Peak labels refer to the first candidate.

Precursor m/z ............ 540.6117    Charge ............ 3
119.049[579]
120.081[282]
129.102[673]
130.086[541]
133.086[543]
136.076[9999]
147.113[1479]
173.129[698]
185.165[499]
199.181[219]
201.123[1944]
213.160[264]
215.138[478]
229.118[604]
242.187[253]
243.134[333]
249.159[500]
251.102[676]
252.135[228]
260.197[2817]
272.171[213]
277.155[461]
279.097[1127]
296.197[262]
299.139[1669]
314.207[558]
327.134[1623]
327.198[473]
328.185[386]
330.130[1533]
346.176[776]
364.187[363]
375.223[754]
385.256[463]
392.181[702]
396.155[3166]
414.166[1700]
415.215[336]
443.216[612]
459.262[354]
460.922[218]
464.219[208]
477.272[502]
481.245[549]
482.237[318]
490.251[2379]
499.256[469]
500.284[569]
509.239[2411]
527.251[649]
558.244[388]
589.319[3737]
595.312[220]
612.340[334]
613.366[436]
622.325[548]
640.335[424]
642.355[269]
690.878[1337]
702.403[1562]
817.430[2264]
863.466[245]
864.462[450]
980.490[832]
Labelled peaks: 147.113: y1 +K | 260.197: y2 +I | 375.223: y3 +D | 490.251: y4 +D | 589.319: y5 +V | 702.403: y6 +L | 817.430: y7 +D | 980.490: y8 +Y | 327.134: b2 +YY | 414.166: b3 +S | 527.251: b4 +I | 640.335: b5 +I | 129.102: y1-H2O | 130.086: y1-NH3 | 242.187: y2-H2O | 482.237: y8-NH3(2+) | 396.155: b3-H2O | 509.239: b4-H2O | 622.325: b5-H2O | 299.139: a2 | 499.256: a4 | 612.340: a5 | 173.129: SI-CO internal | 185.165: LV-CO internal | 201.123: SI internal | 213.160: LV internal | 229.118: DL internal | 249.159: IY-CO internal | 251.102: YS internal | 277.155: IY internal | 279.097: YD internal | 296.197: SII-H2O internal | 314.207: SII internal | 328.185: DLV internal | 330.130: VDD internal | 346.176: YSI-H2O internal | 364.187: YSI internal | 392.181: IYD internal | 443.216: DLVD internal | 477.272: YSII internal | 136.076: imm. Y
Possible peptides:
* YYSIIYDLVDDIK - 99%
Modified residues: none
Observed mass: 1618.813 Da
Residues the ladder does not order: none

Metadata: The sample under study is from Paracoccus denitrificans SD1. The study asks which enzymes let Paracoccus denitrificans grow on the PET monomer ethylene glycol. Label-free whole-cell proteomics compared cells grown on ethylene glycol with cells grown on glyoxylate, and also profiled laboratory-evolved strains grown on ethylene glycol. Cell pellets lysed in detergent with heat and sonication, reduced (TCEP), alkylated (iodoacetamide), SP3 cleanup and tryptic digest, C18 desalting; nanoLC C18 reversed-phase, Orbitrap, data-independent acquisition. Conditions of this sample: material: cells. Enzymatic digestion was performed using trypsin. The fragmentation method was HCD, and the measurements were made on Orbitrap Exploris 480.